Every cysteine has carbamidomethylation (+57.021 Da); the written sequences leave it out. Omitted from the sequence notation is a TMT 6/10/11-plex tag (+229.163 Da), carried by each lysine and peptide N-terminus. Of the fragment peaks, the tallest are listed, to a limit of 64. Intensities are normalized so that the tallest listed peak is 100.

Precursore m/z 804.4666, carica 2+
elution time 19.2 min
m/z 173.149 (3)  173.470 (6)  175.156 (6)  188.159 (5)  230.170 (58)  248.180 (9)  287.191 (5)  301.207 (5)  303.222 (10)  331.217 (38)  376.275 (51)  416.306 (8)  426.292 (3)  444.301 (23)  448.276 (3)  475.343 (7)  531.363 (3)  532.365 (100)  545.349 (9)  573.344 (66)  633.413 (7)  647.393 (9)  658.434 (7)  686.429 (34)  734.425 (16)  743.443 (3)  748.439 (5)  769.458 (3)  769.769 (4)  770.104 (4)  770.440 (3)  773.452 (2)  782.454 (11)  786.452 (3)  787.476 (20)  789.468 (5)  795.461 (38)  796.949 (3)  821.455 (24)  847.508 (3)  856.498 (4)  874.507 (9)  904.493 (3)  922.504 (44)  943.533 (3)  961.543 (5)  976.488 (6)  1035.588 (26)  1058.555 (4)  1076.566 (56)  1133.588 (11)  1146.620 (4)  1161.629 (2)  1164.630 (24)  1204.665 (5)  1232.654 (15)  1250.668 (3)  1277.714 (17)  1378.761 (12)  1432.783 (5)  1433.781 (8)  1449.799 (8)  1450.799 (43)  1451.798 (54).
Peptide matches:
* TIEITSSDGVK [0.99]
Mods: only the fixed ones
Formula: C64[13C]8H124N14[15N]2O24
Error: +0.2 ppm
Intensity explained: 76%
Bond coverage: 10 of 10
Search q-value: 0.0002
From protein: Cholesterol oxidase (CTHT_0027980, G0S7F7)
Position in protein: 984-994
Neutral mass: 1606.919 Da
Order not fixed by the main ion series: none
Identified fragments:
ion	m/z
intact tag	230.170
a1	303.222
b1	331.217
y1	376.275
a2	416.306
b2-H2O	426.292
b2	444.301
y2	475.343
y3	532.365
a3	545.349
b3	573.344
y4	647.393
a4	658.434
b4	686.429
y5	734.425
b5-H2O	769.458
b5	787.476
p-H2O^2	795.461
y6	821.455
b6-H2O	856.498
b6	874.507
y7-H2O	904.493
y7	922.504
b7-H2O	943.533
b7	961.543
y8	1035.588
b8-H2O	1058.555
b8	1076.566
b9	1133.588
y9-H2O	1146.620
y9	1164.630
a10	1204.665
b10	1232.654
y10	1277.714

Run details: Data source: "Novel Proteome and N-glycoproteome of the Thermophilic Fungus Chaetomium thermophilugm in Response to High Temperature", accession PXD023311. Taxonomy: Thermochaetoides thermophila. Recorded for this sample: strain: CGMCC 3.17990; material: mycelium; medium: CCM medium; time: 3 days growth; temperature: 30, 50 and 55 °C mixed in one TMT set; fraction: 15. The protease here was trypsin. Setup: Q Exactive Plus, HCD.